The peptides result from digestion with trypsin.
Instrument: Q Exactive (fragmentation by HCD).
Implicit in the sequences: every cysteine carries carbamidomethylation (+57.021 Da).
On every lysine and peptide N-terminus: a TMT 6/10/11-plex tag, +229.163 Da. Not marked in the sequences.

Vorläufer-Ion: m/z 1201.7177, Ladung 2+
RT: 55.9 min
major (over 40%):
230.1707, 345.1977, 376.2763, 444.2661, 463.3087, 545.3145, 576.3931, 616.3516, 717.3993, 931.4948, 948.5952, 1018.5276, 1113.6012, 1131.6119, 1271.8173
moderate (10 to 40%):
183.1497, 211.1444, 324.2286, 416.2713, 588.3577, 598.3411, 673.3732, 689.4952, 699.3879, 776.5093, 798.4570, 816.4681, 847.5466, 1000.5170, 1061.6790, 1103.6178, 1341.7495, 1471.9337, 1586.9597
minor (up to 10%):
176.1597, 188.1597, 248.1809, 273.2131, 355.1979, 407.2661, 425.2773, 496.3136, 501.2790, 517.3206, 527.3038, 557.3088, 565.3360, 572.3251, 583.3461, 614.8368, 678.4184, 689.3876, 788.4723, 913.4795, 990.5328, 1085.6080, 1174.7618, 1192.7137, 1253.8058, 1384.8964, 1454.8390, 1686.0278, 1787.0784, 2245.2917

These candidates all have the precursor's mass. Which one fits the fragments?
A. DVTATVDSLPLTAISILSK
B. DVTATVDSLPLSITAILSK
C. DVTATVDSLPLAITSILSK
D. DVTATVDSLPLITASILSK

(D)
The number of matched b and y ions is 22 for A, 21 for B, 22 for C and 25 for D.

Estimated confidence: confident, 99%
Peak labels: [(183.1497, "LP-CO internal"), (211.1444, "LP internal"), (230.1707, "intact tag"), (324.2286, "LPL internal"), (345.1977, "b1"), (376.2763, "y1"), (416.2713, "a2"), (425.2773, "PLIT internal"), (444.2661, "b2"), (463.3087, "y2"), (496.3136, "PLITA internal"), (517.3206, "a3"), (527.3038, "b3-H2O"), (545.3145, "b3"), (576.3931, "y3"), (583.3461, "PLITAS internal"), (588.3577, "a4"), (598.3411, "b4-H2O"), (616.3516, "b4"), (699.3879, "b5-H2O"), (717.3993, "b5"), (776.5093, "y5"), (788.4723, "a6"), (798.4570, "b6-H2O"), (816.4681, "b6"), (847.5466, "y6"), (913.4795, "b7-H2O"), (931.4948, "b7"), (948.5952, "y7"), (990.5328, "a8"), (1000.5170, "b8-H2O"), (1018.5276, "b8"), (1061.6790, "y8"), (1103.6178, "a9"), (1113.6012, "b9-H2O"), (1131.6119, "b9"), (1174.7618, "y9"), (1192.7137, "precursor-H2O^2"), (1253.8058, "y10-H2O"), (1271.8173, "y10"), (1341.7495, "b11"), (1384.8964, "y11"), (1454.8390, "b12"), (1471.9337, "y12"), (1586.9597, "y13"), (1686.0278, "y14"), (1787.0784, "y15")]